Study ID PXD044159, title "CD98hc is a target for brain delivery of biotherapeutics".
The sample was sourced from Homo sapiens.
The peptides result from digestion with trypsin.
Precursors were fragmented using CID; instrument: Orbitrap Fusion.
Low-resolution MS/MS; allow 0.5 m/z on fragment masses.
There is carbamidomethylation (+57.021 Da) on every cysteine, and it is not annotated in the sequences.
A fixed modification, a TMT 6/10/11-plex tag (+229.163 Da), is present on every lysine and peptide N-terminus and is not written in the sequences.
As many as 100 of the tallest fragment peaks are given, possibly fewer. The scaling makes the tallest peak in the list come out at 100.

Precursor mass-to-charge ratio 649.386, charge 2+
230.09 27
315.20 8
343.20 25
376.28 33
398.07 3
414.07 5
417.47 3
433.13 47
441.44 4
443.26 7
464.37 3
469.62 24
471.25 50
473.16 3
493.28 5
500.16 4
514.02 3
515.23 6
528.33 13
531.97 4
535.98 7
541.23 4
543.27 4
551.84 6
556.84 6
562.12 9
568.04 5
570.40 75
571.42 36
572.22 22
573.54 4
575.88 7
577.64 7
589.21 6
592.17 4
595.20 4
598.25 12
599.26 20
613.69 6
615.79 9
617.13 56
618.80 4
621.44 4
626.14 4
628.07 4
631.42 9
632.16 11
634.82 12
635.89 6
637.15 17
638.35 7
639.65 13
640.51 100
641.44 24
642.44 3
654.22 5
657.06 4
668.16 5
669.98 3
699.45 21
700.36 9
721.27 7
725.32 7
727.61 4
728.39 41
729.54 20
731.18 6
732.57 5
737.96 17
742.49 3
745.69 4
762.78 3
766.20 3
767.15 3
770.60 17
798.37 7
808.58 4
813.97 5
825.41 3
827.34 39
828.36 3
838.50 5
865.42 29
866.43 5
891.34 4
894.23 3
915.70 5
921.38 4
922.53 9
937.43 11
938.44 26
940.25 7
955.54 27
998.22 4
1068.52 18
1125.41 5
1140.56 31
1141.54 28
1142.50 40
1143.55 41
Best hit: LQGAEHGK - 99%
Theoretical neutral mass: 1296.7556 Da | From protein: Cytoplasmic dynein 1 light intermediate chain 2 (DYNC1LI2, O43237) | Location: 74-81 | Neutral mass: 1296.757 Da | Order taken from the database: none
Labelled peaks:
- precursor-H2O++, 640.51
- y3, 570.40
- b2, 471.25
- y2, 433.13
- b5, 728.39
- y6, 827.34
- y3 isotope, 571.42
- y1, 376.28
- b6, 865.42
- y7, 955.54
- y7-NH3, 938.44
- b1, 343.20
- y4, 699.45
- b4, 599.26
- b5 isotope, 729.54
- y5, 770.60
- b3, 528.33
- y7-H2O, 937.43
- y4 isotope, 700.36
- b7, 922.53
- a1, 315.20
- a2, 443.26
- b6 isotope, 866.43
- y6 isotope, 828.36